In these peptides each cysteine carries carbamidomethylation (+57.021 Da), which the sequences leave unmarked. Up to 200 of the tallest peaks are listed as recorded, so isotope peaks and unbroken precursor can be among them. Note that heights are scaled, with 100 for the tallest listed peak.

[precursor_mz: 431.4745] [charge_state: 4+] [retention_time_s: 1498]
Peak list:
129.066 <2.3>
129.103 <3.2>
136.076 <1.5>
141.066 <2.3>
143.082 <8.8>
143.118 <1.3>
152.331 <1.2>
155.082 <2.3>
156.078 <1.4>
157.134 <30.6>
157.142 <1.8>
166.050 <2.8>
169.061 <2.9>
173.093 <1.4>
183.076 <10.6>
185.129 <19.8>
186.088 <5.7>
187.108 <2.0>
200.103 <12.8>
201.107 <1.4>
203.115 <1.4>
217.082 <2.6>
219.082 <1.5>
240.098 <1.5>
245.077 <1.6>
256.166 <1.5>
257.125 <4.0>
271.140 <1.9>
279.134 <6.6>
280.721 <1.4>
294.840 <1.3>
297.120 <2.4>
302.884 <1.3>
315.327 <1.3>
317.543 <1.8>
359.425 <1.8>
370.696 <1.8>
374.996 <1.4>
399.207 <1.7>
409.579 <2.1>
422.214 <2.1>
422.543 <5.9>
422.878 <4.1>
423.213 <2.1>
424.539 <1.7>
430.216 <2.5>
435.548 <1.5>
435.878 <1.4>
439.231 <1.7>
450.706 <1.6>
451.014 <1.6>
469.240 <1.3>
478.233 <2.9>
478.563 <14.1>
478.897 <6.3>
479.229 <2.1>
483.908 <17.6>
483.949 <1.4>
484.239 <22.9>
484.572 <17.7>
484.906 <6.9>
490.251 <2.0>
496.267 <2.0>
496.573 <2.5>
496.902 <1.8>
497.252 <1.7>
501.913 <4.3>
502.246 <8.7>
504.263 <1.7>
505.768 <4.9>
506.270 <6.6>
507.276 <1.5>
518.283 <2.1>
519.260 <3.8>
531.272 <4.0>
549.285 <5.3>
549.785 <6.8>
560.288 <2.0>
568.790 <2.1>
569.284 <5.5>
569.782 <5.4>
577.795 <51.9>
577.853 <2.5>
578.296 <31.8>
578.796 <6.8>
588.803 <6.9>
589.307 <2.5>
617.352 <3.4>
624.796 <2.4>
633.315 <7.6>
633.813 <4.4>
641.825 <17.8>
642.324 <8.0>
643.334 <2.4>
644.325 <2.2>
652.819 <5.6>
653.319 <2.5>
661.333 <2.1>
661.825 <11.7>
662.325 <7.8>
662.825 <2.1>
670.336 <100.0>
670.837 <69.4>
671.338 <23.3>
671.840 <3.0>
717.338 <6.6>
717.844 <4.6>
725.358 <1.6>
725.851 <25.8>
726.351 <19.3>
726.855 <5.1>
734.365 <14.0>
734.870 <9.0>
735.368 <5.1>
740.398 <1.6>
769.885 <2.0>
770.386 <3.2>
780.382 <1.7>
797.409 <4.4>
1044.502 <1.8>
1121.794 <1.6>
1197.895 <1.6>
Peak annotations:
ion	m/z
immonium Y	136.076
int. AA	143.082
int. GP	155.082
a2	157.134
b2	185.129
int. QG	186.088
int. AQ	200.103
int. AQ 13C	201.107
b3	256.166
int. AQG	257.125
int. AAQ	271.140
y2	279.134
y6^2+	370.696
y7^2+	399.207
y9-NH3^2+	497.252
y9^2+	505.768
y4	506.270
y4 13C	507.276
y10^2+	549.285
y10^2+ 13C	549.785
y11-H2O^2+	568.790
y11-NH3^2+	569.284
y11-NH3^2+ 13C	569.782
y11^2+	577.795
y11^2+ 13C	578.296
y11^2+ 13C2	578.796
y12-NH3^2+	633.315
y12-NH3^2+ 13C	633.813
y12^2+	641.825
y12^2+ 13C	642.324
y13-H2O^2+	661.333
y13-NH3^2+	661.825
y13-NH3^2+ 13C	662.325
y13-NH3^2+ 13C2	662.825
y13^2+	670.336
y13^2+ 13C	670.837
y13^2+ 13C2	671.338
y13^2+ 13C3	671.840
y14-H2O^2+	725.358
y14-NH3^2+	725.851
y14-NH3^2+ 13C	726.351
y14-NH3^2+ 13C2	726.855
y14^2+	734.365
y14^2+ 13C	734.870
y14^2+ 13C2	735.368
y15^2+	769.885
b9	770.386
y7-NH3	780.382
y7	797.409
Candidate: LAAQGQGSGRGPHARPY
Estimated probability: 99%
PTMs: none; Formula: C73H115N27O22; Theoretical neutral mass: 1721.8710 Da; Precursor error: -1.2 ppm; Explained intensity: 69%; Protein match: La-related protein 1-like (LOC113508673, A0A7E5X2W4); Taxon: Trichoplusia ni; Neutral mass: 1721.869 Da; Order taken from the database: L1-A2, P12-H13, A14-R15, P16-Y17

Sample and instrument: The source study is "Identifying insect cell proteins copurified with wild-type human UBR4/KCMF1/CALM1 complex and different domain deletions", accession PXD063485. This one is from Trichoplusia ni. The sample: strain: High Five cells; material: purified recombinant human UBR4/KCMF1/CALM1 complex with copurified insect proteins; extract: HisTrap affinity and size-exclusion purification. The digestion used Asp-N. Recorded with HCD fragmentation (instrument: Orbitrap Exploris 480).